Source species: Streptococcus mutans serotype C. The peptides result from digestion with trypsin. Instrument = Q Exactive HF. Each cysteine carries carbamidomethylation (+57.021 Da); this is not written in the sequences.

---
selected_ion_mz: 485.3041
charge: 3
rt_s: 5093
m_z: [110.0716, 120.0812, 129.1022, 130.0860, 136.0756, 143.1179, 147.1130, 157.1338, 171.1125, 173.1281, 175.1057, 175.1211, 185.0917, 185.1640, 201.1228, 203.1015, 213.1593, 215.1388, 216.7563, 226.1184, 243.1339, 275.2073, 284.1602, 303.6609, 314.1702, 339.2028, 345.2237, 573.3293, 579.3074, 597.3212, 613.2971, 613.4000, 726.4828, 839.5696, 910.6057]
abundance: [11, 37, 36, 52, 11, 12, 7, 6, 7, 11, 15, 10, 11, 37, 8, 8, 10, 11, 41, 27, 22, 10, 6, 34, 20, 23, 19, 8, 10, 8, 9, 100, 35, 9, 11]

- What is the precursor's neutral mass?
  It comes to 1452.890 Da, via (m/z − 1.00728) × 3.

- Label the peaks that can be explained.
  147.1130 = y1 +K, 275.2073 = y2 +K, 613.4000 = y5 +PQL, 726.4828 = y6 +L, 839.5696 = y7 +I, 910.6057 = y8 +A, 203.1015 = b2 +TT, 129.1022 = y1-H2O, 130.0860 = y1-NH3, 185.0917 = b2-H2O, 284.1602 = b3-H2O, 597.3212 = b6-H2O, 175.1057 = a2, 314.1702 = int(LEA), 339.2028 = int(LPQ)

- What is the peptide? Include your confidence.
  TTVLEAILPQLKK
Confidence in the match: near certain
Other possibilities: none

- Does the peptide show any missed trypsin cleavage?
  Cleavage was missed after K12, for a total of 1.

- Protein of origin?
  Thymidylate kinase (tmk, Q8DSU6), residues 18 to 30.

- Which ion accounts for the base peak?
  Peak m/z 613.4000 -> y5: the last 5 residues (PQLKK), charge 1+.